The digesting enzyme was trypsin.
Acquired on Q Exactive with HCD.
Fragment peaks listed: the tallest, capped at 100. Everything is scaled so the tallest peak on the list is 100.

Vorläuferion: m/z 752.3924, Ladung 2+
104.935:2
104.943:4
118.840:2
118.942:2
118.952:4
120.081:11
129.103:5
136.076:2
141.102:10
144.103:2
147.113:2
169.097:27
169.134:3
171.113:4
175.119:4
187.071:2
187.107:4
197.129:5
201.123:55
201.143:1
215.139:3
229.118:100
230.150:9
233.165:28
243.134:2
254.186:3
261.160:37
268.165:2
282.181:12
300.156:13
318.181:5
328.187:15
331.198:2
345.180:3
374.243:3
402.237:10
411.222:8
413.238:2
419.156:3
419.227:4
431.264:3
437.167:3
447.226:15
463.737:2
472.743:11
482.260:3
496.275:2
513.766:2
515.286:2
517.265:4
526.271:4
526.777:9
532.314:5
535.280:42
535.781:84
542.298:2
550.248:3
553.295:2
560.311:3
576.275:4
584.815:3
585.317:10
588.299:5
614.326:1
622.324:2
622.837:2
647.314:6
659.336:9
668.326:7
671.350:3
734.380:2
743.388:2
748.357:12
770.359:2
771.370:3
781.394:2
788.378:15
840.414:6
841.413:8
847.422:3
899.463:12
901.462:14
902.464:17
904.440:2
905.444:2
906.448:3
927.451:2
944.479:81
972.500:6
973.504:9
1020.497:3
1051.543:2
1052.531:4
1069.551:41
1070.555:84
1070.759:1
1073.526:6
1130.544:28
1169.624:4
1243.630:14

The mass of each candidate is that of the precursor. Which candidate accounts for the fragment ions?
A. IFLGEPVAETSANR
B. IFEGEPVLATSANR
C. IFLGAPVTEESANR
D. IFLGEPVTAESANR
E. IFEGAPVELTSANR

D, which is IFLGEPVTAESANR. b and y ions matched to peaks: 14 for A, 6 for B, 11 for C, 16 for D and 5 for E.

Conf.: firm
Labelled peaks:
120.081 → imm F
175.119 → y(1)
233.165 → a(2)
261.160 → b(2)
300.156 → LGE internal
318.181 → FLG internal
374.243 → b(3)
431.264 → b(4)
447.226 → y(4)
463.737 → y(9)-H2O++
472.743 → y(9)++
532.314 → a(5)
542.298 → b(5)-H2O
560.311 → b(5)
576.275 → y(5)
622.324 → y(12)++
647.314 → y(6)
743.388 → precursor-H2O++
748.357 → y(7)
847.422 → y(8)
927.451 → y(9)-NH3
944.479 → y(9)
1073.526 → y(10)
1130.544 → y(11)
1243.630 → y(12)